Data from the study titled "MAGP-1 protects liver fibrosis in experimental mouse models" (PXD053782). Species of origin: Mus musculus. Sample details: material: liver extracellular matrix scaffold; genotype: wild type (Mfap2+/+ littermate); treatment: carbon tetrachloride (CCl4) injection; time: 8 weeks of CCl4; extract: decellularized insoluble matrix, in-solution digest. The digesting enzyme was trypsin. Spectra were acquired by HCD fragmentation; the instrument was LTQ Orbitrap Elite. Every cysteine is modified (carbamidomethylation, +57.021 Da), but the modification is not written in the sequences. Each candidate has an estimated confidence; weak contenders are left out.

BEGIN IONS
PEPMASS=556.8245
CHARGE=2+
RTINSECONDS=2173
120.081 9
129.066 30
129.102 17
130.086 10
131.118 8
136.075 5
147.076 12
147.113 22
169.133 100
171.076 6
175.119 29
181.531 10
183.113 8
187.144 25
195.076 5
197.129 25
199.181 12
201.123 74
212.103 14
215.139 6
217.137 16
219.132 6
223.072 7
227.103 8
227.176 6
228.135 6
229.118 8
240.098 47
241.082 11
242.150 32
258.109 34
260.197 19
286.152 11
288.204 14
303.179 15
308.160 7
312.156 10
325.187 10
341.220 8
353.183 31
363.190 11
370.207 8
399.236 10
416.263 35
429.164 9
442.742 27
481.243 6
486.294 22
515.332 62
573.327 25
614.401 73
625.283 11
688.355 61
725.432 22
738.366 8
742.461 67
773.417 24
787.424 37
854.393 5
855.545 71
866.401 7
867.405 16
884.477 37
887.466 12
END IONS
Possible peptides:
#1 EQLQVVLQR [99%]
Calculated mass: 1111.6350 Da; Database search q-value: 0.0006; Precursor neutral mass: 1111.634 Da
Assignments: [(175.119, "y1"), (303.179, "y2"), (416.263, "y3"), (515.332, "y4"), (614.401, "y5"), (742.461, "y6"), (855.545, "y7"), (258.109, "b2"), (286.152, "y2-NH3"), (399.236, "y3-NH3"), (725.432, "y6-NH3"), (240.098, "b2-H2O"), (241.082, "b2-NH3"), (353.183, "b3-H2O"), (481.243, "b4-H2O"), (341.220, "internal-LQV"), (370.207, "internal-QLQ")]
Looks chimeric with: DIPVDSPELK (2+, m/z 556.80): y1 147.113, b2 229.118, y2 260.197, y4 486.294, y5 573.327, y6 688.355, y7 787.424, y8 884.477